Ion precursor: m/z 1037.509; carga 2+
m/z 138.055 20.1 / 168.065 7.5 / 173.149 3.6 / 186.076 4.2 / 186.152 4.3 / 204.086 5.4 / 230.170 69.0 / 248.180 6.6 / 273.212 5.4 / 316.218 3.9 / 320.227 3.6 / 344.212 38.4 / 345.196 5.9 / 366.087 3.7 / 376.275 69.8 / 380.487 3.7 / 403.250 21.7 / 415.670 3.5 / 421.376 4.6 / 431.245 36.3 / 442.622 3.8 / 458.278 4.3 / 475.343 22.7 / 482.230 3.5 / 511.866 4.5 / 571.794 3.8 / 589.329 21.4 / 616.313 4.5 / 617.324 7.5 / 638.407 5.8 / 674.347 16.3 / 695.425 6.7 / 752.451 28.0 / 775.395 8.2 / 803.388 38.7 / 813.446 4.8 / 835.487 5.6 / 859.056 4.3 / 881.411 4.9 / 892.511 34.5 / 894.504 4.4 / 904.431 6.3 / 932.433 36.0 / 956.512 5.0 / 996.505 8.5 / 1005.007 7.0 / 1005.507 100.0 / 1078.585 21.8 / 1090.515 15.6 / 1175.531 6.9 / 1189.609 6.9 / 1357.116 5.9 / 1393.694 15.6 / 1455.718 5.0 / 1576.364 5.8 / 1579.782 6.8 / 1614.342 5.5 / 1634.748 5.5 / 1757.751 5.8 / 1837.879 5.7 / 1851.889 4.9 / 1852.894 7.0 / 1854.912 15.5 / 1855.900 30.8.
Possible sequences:
1) [TMT6plex]-NSWGEEWGM[Oxidation]GGYVK[TMT6plex] 0.99
Modified residues: a TMT 6/10/11-plex tag on the N-terminus, oxidation on M9 and a TMT 6/10/11-plex tag on K14
Molecular formula: C88[13C]8H138N20[15N]2O27S
Calculated monoisotopic mass: 2073.0032 Da
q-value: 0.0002
Protein: Procathepsin L (CTSL, P07711)
Taxon: Homo sapiens
Observed mass: 2073.003 Da
Annotated peaks: 376.275 y1, 475.343 y2, 638.407 y3, 695.425 y4, 752.451 y5, 956.512 y7, 571.794 y8++, 344.212 b1, 431.245 b2, 617.324 b3, 674.347 b4, 803.388 b5, 932.433 b6, 1175.531 b8, 835.487 y6-CH4SO, 892.511 y7-CH4SO, 1078.585 y8-CH4SO, 1393.694 y11-CH4SO, 1579.782 y12-CH4SO, 1634.748 b13-CH4SO, 316.218 a1, 403.250 a2, 589.329 a3, 775.395 a5, 904.431 a6, 1005.507 prec-CH4SO++, 230.170 tag ion

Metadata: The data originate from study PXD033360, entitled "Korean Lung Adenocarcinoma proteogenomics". organism=Homo sapiens. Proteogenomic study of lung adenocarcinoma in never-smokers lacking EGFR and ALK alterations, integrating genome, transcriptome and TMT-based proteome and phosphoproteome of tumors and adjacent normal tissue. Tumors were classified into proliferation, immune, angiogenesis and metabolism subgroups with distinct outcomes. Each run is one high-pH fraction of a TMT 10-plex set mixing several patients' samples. Conditions of this sample: material: lung tissue; clinical group: never-smoker lung adenocarcinoma without EGFR or ALK alteration; extract: tryptic peptides, high-pH reversed-phase fraction, global proteome; fraction: 16. The protease used was trypsin. How were the spectra acquired? On Q Exactive, using HCD.